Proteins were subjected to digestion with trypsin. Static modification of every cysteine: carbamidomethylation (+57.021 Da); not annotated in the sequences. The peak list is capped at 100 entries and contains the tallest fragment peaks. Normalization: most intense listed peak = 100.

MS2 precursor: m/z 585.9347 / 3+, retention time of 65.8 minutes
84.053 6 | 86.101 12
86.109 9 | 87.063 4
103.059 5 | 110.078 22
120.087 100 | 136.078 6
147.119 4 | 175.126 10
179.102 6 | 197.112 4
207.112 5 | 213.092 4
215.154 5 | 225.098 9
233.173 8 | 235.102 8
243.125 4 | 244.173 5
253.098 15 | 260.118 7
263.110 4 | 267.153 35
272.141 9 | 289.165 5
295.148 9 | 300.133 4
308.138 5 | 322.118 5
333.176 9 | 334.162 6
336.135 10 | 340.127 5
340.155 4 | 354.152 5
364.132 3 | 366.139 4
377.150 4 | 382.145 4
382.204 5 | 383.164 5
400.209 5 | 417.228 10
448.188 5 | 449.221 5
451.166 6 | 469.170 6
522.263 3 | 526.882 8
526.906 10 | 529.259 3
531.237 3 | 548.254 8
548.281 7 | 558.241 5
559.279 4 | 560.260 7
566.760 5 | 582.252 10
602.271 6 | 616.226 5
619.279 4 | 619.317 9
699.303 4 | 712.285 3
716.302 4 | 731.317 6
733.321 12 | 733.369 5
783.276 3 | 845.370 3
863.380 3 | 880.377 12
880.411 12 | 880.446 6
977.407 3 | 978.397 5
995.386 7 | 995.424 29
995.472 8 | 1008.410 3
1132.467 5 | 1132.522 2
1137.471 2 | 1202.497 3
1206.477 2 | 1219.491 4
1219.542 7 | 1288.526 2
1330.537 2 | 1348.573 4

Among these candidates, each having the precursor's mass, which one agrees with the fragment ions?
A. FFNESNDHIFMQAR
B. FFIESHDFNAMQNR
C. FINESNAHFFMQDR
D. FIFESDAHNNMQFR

Answer: B (FFIESHDFNAMQNR). Counting the matched b and y ions gives 3 for A, 15 for B, 1 for C and 6 for D.

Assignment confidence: 0.99
Peak identities:
  175.126 y1 +R
  289.165 y2 +N
  417.228 y3 +Q
  548.254 y4 +M
  619.317 y5 +A
  733.321 y6 +N
  880.411 y7 +F
  995.424 y8 +D
  1132.522 y9 +H
  566.760 y9++
  1219.542 y10 +S
  1348.573 y11 +E
  731.317 y12++ +I
  295.148 b2 +FF
  1137.471 b9
  272.141 y2-NH3
  400.209 y3-NH3
  531.237 y4-NH3
  602.271 y5-NH3
  716.302 y6-NH3
  863.380 y7-NH3
  977.407 y8-H2O
  978.397 y8-NH3
  558.241 y9-NH3++
  1202.497 y10-NH3
  1330.537 y11-H2O
  560.260 b9-H2O++
  120.087 a1
  267.153 a2
  322.118 SHD-H2O internal
  340.127 SHD internal
  377.150 DFN internal
  448.188 DFNA internal
  469.170 ESHD internal